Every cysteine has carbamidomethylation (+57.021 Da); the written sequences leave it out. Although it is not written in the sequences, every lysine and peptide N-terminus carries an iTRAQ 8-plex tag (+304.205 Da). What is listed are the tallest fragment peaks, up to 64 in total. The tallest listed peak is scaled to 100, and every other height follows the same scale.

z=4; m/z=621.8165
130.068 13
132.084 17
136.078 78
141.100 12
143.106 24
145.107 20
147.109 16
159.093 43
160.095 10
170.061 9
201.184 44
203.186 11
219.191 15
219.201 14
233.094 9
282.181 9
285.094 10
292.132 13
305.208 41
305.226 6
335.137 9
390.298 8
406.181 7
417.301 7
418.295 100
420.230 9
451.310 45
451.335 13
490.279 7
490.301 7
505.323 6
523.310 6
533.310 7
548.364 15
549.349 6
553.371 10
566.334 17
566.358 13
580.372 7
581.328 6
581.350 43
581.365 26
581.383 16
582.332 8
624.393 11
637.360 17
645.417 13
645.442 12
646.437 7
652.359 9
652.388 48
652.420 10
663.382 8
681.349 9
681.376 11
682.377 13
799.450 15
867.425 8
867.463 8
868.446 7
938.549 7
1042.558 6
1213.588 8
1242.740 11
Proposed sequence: IYAFNEGNYQLWDDK
Posterior probability: 0.99
Mods: only the fixed ones; Elemental formula: C101[13C]14H166N26[15N]2O33; Precursor mass error: -8.6 ppm; Explained intensity: 41%; Cleavages seen: 9 of 14; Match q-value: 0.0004; Order not fixed by the main ion series: N5-E6, G7-L11
Peak identities: 136.078 (Imm-Y); 159.093 (Imm-W); 160.095 (Imm-W isotope); 390.298 (a1); 418.295 (b1); 451.310 (y1); 553.371 (a2); 566.334 (y2); 581.365 (b2); 624.393 (a3); 652.388 (b3); 681.376 (y3); 799.450 (b4); 867.463 (y4); 1042.558 (b6)

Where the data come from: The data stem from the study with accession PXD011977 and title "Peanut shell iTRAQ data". The sample was obtained from Arachis hypogaea. The sample: run type: fraction series; material: shell; extract: high-pH reversed-phase peptide fraction; itraq channels: mixed treatment conditions. Peptides were produced with trypsin as the protease. Note that the instrument was TripleTOF 5600.